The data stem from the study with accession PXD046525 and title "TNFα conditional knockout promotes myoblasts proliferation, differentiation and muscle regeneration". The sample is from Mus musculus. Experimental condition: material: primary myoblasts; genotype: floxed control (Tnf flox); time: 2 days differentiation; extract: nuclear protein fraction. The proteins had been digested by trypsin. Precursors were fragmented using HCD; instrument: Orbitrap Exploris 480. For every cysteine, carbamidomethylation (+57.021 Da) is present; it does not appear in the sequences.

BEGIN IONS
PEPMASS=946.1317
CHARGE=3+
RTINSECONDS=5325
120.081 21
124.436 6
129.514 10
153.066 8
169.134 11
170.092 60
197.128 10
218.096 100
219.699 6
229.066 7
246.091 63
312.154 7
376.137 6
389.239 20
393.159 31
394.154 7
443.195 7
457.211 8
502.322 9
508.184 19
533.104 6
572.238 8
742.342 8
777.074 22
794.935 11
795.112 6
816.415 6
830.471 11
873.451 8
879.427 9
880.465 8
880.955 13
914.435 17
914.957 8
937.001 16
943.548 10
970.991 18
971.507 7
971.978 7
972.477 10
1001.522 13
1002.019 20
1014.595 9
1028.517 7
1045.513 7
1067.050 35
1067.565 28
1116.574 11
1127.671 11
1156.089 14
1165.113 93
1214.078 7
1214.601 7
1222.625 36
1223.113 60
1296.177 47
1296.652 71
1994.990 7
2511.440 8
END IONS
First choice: NMFDPVMEIGDHWHLAIQEAILEK (99%)
Chemical formula: C128H194N32O37S2
Precursor error: +0.3 ppm
Bond coverage: 14 of 23
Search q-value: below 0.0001
From protein: Inner nuclear membrane protein Man1 (Lemd3, Q9WU40)
Taxon: Mus musculus
Precursor neutral mass: 2835.373 Da
Order not shown by the fragments: N1-M2, G10-H14, Q18-A20, L22-K24
Peak annotations: 389.24 y3, 502.32 y4, 830.47 y7, 943.55 y8, 1014.60 y9, 1127.67 y10, 880.47 y15++, 937.00 y16++, 1001.52 y17++, 1067.05 y18++, 1116.57 y19++, 1165.11 y20++, 1222.63 y21++, 1296.18 y22++, 246.09 b2, 393.16 b3, 508.18 b4, 1156.09 y20-H2O++, 229.07 b2-NH3, 376.14 b3-NH3, 218.10 a2, 169.13 internal-PV-CO, 197.13 internal-PV, 312.15 internal-DPV, 443.20 internal-DPVM, 457.21 internal-PVME, 120.08 F immonium, 1002.02 y17++ isotope